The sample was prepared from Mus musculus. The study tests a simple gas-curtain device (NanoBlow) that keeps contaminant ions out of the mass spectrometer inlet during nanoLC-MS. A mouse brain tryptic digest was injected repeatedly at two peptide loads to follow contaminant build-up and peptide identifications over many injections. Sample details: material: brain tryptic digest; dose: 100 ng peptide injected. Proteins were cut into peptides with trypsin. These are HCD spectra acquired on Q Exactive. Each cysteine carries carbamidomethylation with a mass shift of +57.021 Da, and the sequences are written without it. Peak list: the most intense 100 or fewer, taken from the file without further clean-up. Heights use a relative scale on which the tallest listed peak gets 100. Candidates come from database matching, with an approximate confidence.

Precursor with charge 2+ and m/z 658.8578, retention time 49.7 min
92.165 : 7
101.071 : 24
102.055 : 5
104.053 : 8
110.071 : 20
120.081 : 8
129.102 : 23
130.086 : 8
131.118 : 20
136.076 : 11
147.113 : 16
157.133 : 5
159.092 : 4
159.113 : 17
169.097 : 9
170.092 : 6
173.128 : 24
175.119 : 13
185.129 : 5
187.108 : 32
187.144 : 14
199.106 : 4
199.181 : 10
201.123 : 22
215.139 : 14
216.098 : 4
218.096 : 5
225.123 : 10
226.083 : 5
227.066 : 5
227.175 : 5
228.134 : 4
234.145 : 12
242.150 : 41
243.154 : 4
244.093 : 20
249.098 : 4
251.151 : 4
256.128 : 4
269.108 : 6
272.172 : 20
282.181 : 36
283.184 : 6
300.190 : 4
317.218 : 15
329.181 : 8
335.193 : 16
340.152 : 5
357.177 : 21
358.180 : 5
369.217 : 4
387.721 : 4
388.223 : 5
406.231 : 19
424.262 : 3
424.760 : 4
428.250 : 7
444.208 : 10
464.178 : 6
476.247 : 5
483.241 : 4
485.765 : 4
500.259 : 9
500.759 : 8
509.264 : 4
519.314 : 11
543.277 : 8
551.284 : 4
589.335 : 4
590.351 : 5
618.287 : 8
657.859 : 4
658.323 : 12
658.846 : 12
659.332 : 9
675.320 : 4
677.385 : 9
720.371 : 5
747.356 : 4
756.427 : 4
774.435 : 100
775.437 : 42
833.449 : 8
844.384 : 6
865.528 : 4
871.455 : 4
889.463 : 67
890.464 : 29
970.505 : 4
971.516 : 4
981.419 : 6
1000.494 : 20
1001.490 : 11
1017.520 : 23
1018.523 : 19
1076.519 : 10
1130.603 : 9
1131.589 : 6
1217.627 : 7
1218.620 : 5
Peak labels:
- 147.113: y1
- 234.145: y2
- 335.193: y3
- 406.231: y4
- 519.314: y5
- 590.351: y6
- 677.385: y7
- 774.435: y8
- 387.721: y8 2+
- 889.463: y9
- 1017.520: y10
- 509.264: y10 2+
- 1130.603: y11
- 1217.627: y12
- 187.108: b2
- 300.190: b3
- 428.250: b4
- 543.277: b5
- 129.102: y1-H2O
- 130.086: y1-NH3
- 388.223: y4-H2O
- 756.427: y8-H2O
- 871.455: y9-H2O
- 1000.494: y10-NH3
- 500.259: y10-H2O 2+
- 169.097: b2-H2O
- 282.181: b3-H2O
- 159.113: a2
- 157.133: AL-CO internal
- 173.128: SL-CO internal
- 185.129: AL internal
- 201.123: SL internal
- 216.098: QD-CO internal
- 242.150: LQ internal
- 244.093: QD internal
- 256.128: PSA internal
- 329.181: SLQ internal
- 357.177: LQD internal
- 444.208: SLQD internal
- 101.071: immonium Q
- 243.154: LQ internal isotope
- 283.184: b3-H2O isotope
- 358.180: LQD internal isotope
- 500.759: y10-H2O 2+ isotope
- 775.437: y8 isotope
- 890.464: y9 isotope
- 1001.490: y10-NH3 isotope
- 1018.523: y10 isotope
- 1218.620: y12 isotope
Possible identities:
- VSLQDPSALATSK, confident, 99%
PTMs: none
Formula: C56H97N15O21
Theoretical neutral mass: 1315.6983 Da
Share of listed intensity explained: 68%
From protein: Microtubule-associated protein 2 (Map2, P20357)
Location: 350-362
Organism: Mus musculus
Neutral mass: 1315.701 Da
Order not shown by the fragments: none